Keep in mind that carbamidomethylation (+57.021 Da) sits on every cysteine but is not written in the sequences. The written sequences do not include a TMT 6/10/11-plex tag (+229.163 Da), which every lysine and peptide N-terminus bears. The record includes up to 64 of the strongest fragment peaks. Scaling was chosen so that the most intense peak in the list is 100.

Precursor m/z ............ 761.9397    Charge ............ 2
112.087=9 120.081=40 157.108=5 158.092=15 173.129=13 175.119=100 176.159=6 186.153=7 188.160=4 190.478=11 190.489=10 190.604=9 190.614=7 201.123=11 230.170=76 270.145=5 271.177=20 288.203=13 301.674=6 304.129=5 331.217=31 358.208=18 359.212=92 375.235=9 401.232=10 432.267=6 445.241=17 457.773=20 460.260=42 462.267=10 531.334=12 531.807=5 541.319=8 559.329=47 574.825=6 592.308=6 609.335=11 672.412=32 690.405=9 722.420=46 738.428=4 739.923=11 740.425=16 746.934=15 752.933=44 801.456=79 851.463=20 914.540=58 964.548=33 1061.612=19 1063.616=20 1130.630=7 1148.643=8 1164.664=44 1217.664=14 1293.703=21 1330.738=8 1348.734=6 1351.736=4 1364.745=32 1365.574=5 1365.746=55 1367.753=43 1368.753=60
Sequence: ETVIELFSSLR
Estimated confidence: 99%
Modified residues: only the fixed ones; Chemical formula: C66[13C]4H116N15[15N]O21; Precursor mass error: +2.8 ppm; Share of listed intensity explained: 73%; Cleavages seen: 10 of 10; Taxon: Oceanidesulfovibrio marinus; Measured neutral mass: 1521.865 Da
Peak assignments: imm R-NH3 112.09, imm F 120.08, y1-H2O+ 157.11, y1-NH3+ 158.09, internal TV-CO 173.13, y1+ 175.12, internal TV 201.12, tag ion 230.17, y2-NH3+ 271.18, y2+ 288.20, a1+ 331.22, y3-NH3+ 358.21, b1+ 359.21, y3+ 375.24, a2+ 432.27, y4-NH3+ 445.24, b2+ 460.26, y4+ 462.27, a3+ 531.33, b3-H2O+ 541.32, b3+ 559.33, y5-NH3+ 592.31, y5+ 609.34, b4+ 672.41, y6+ 722.42, precursor-H2O++ 752.93, b5+ 801.46, y7+ 851.46, b6+ 914.54, y8+ 964.55, b7+ 1061.61, y9+ 1063.62, b8-H2O+ 1130.63, b8+ 1148.64, y10+ 1164.66, b9-H2O+ 1217.66, b10-H2O+ 1330.74

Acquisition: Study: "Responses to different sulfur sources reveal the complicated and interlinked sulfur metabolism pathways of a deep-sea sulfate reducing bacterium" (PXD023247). The sample under study is from Oceanidesulfovibrio marinus. Conditions of this sample: run type: fraction series; strain: CS1; material: cells. Proteolytic enzyme: trypsin. Instrument = Q Exactive Plus; fragmentation = HCD.